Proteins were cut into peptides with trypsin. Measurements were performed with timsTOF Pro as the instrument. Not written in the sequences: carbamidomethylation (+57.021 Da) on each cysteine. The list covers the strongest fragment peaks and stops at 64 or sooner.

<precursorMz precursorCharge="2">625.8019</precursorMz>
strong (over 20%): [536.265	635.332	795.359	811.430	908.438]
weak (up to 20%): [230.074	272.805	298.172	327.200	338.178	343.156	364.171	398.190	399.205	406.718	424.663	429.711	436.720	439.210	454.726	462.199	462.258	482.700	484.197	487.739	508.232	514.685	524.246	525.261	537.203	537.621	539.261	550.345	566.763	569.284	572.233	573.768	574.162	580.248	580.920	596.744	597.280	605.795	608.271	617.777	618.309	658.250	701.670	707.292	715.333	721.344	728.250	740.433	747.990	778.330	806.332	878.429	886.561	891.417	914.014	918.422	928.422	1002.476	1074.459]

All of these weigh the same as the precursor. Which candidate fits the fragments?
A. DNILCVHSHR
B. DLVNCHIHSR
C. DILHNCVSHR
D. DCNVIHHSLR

DNILCVHSHR, option A. Matched ions (b and y): 10 for A, 1 for B, 1 for C and 0 for D.

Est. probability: 99%
Fragment assignments: {"230.074": "b2", "343.156": "b3", "398.190": "y6++", "399.205": "y3", "439.210": "b4-NH3", "454.726": "y7++", "536.265": "y4", "618.309": "y5-NH3", "635.332": "y5", "715.333": "b6", "778.330": "y6-NH3", "795.359": "y6", "891.417": "y7-NH3", "908.438": "y7"}